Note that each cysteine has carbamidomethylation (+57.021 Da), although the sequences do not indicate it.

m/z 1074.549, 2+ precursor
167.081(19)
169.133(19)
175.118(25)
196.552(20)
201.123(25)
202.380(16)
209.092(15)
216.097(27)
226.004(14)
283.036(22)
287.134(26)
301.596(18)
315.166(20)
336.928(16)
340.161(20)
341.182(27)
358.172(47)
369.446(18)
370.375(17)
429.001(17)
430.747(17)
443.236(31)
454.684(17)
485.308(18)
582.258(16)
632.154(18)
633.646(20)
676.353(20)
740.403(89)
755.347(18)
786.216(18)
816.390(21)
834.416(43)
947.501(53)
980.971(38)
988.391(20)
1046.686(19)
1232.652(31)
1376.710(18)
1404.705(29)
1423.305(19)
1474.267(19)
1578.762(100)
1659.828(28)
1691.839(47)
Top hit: AASGAVLSSGDWVLSAEELASK (prob. 0.90)
Elemental formula: C93H150N24O34
Calculated monoisotopic mass: 2147.0746 Da
Intensity explained: 39%
Backbone bonds with an ion: 9 of 21
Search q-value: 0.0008
Taxon: Sparus aurata
Stretches of unproven order: A1-G4, G10-D11, W12-V13, S15-A16, E17-K22
Interpreted peaks: {"int ASG": 216.097, "b4": 287.134, "int SGAV": 315.166, "b5-H2O": 340.161, "b5": 358.172, "y6": 676.353, "y8": 834.416, "y9": 947.501, "y11": 1232.652, "y13": 1404.705, "y15": 1578.762, "y16": 1691.839}

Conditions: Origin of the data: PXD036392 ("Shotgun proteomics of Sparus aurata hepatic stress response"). Source organism: Sparus aurata. The proteins had been digested by trypsin. Instrument for these spectra: Q Exactive.